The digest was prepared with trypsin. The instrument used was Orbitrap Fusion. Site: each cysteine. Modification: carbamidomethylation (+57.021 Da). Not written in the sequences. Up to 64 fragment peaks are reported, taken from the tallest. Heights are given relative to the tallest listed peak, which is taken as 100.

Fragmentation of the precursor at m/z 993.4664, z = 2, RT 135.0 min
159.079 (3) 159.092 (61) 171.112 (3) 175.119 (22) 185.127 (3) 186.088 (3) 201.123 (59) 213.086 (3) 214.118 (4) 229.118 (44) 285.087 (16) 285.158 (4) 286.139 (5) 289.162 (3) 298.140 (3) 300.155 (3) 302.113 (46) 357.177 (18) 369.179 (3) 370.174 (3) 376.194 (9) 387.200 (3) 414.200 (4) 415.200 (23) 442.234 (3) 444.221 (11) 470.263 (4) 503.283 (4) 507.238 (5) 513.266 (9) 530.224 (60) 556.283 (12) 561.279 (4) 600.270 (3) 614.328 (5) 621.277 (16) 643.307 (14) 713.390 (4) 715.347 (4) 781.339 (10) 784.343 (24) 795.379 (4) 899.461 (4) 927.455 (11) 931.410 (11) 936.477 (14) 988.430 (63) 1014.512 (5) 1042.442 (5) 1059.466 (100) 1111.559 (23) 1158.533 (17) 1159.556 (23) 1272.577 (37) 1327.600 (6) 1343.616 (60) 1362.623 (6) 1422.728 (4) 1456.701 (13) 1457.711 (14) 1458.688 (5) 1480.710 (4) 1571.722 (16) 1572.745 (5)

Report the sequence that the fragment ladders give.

The precursor's neutral mass is 1984.918 Da, given m/z 993.4664 and charge 2+.

From the C-terminus, the y series, with water plus one proton (19.018) as its origin:
y1 175.119: +156.101 = R
y2 289.162: +114.043 = N
y3 376.194: +87.032 = S
y4 507.238: +131.044 = M
y5 621.277: +114.039 = N
y6 784.343: +163.066 = Y
y7 931.410: +147.067 = F
y8 988.430: +57.020 = G
y9 1059.466: +71.036 = A
y10 1158.533: +99.067 = V
y11 1272.577: +114.044 = N
y12 1343.616: +71.039 = A
y13 1456.701: +113.085 = L/I
y14 1571.722: +115.021 = D
Last y ion to whole peptide (MH+): 414.20 = a gap that this step does not resolve

Take a proton (1.007) as the start and read the b series from the N-terminus:
b2 229.118: +228.111 = a gap that may be D + L/I, or E + V, or M + P (this step gives no order)
b3 415.200: +186.082 = W
b4 530.224: +115.024 = D
b5 643.307: +113.083 = L/I
b? 927.455: +284.148 = a gap that may be Q + R (this step gives no order)

The steps fix <228.111>WDLANVAGFYNMSNR, where a mass stands for residues that they leave open. L stands for leucine or isoleucine, which have the same mass.

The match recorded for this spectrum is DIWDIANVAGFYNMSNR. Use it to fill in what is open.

DI accounts for the 228.111 gap (calc. 228.111).
Total: 1984.910 Da calculated, 1984.918 Da from the precursor.

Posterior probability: 90%
What each peak is:
y(1) 175.119
y(2) 289.162
y(3) 376.194
y(4) 507.238
y(5) 621.277
y(6) 784.343
y(7) 931.410
y(8) 988.430
y(9) 1059.466
y(10) 1158.533
y(11) 1272.577
y(12) 1343.616
y(13) 1456.701
y(14) 1571.722
b(2) 229.118
b(3) 415.200
b(4) 530.224
b(5) 643.307
b(8) 927.455
y(9)-NH3 1042.442
a(2) 201.123
a(3) 387.200
a(8) 899.461
int(VA) 171.112
int(IA) 185.127
int(AN) 186.088
int(NV) 214.118
int(ANV) 285.158
int(DIA) 300.155
int(WD) 302.113
int(DIAN) 414.200
imm W 159.092
y(13) isotope 1457.711